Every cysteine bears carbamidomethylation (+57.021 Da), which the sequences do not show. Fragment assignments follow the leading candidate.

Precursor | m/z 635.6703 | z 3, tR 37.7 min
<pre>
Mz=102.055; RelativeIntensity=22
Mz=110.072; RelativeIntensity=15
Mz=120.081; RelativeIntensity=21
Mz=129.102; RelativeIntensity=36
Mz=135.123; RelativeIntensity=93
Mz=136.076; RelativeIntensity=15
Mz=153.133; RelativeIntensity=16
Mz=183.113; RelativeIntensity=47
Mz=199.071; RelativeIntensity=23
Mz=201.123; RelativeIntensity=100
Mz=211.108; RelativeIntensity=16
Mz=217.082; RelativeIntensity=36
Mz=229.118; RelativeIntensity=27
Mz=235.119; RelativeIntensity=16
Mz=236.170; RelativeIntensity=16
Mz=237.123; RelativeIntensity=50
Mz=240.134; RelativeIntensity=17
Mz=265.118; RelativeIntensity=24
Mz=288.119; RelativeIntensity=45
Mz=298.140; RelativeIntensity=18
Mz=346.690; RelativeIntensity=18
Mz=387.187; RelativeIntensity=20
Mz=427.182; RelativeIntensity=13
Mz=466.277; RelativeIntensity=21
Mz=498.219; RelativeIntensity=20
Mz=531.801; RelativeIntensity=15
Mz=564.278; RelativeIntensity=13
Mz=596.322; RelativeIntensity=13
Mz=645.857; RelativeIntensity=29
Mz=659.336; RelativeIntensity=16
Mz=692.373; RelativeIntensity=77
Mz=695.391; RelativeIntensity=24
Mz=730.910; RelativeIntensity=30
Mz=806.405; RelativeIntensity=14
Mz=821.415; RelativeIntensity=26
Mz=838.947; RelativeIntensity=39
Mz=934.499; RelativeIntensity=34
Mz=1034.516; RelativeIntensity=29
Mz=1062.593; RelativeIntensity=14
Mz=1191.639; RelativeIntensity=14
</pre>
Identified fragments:
466.277,y3 +YRK
692.373,y5 +PE
346.690,y5^2+
821.415,y6 +E
934.499,y7 +L
1062.593,y8 +K
531.801,y8^2+
1191.639,y9 +E
596.322,y9^2+
645.857,y10^2+ +V
695.391,y11^2+ +V
730.910,y12^2+ +A
838.947,y14^2+ +SE
229.118,b2 +EV
129.102,y1-18
211.108,b2-18
298.140,b3-18
427.182,b4-18
498.219,b5-18
102.055,a1
201.123,a2
199.071,SE-18 internal
217.082,SE internal
288.119,SEA internal
387.187,VSEA internal
136.076,imm(Y)
Top hit: EVSEAVVEKLEPEYRK [99%]
PTMs: none | Molecular formula: C84H137N21O29 | Theoretical neutral mass: 1903.9891 Da | Bond coverage: 10 of 15 | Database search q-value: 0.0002 | Observed mass: 1903.989 Da | Order not fixed by the main ion series: E1-V2, S3-E4, P12-E13, Y14-K16

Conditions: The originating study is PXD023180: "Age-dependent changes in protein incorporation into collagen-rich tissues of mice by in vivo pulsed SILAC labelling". Organism: Mus musculus. Recorded for this sample: treatment: pulsed SILAC heavy lysine diet. Protease used: trypsin. The experiment used HCD for fragmentation.